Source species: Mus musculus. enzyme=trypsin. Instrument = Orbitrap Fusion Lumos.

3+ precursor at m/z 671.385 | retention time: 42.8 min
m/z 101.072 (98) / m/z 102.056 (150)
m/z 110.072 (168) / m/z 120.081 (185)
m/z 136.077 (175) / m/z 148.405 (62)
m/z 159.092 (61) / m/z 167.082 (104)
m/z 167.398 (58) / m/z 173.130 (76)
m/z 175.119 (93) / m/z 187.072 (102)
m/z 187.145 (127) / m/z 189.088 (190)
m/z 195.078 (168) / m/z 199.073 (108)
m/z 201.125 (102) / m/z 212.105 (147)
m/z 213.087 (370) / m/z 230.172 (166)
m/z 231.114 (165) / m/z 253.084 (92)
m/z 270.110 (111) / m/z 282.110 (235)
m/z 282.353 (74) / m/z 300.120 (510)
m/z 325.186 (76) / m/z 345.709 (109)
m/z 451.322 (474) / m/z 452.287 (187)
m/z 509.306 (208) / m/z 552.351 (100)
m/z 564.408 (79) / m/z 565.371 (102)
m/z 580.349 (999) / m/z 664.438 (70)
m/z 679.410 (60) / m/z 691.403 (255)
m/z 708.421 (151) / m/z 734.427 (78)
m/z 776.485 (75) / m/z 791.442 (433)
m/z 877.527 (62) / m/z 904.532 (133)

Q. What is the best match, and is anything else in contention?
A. [+304.2071]-FGAPGGLGETLQEK[+304.2071] - 0.99

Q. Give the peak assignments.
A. 451.322 y1 | 708.421 y3 | 452.287 b1 | 509.306 b2 | 580.349 b3 | 734.427 b5 | 791.442 b6 | 904.532 b7 | 691.403 y3-NH3 | 345.709 y3-H2O++ | 552.351 a3 | 187.072 int GE | 212.105 int PGG | 101.072 imm Q | 102.056 imm E | 120.081 imm F